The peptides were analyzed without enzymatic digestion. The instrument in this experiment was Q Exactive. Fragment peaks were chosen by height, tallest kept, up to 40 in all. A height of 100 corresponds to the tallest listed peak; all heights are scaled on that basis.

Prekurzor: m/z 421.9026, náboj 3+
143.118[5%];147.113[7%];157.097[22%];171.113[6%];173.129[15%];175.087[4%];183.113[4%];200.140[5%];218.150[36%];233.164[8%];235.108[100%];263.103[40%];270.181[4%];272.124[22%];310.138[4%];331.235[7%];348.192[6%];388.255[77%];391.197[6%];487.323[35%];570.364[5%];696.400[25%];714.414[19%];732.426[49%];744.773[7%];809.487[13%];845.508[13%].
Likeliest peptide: GVDFIGSTVGLAK
Chance of being right: 99%
Also possible: n/a
Modified residues: none
Elemental formula: C57H94N14O18
Organism: Mus musculus
Neutral mass: 1262.686 Da
Matched peaks:
  143.118 int. IG-CO
  147.113 y1
  157.097 b2
  171.113 int. IG
  200.140 y2-H2O
  218.150 y2
  235.108 int. DF-CO
  263.103 int. DF
  270.181 int. VGL
  272.124 b3
  331.235 y3
  388.255 y4
  487.323 y5
  570.364 y6-H2O
  714.414 y8-H2O
  732.426 y8
  845.508 y9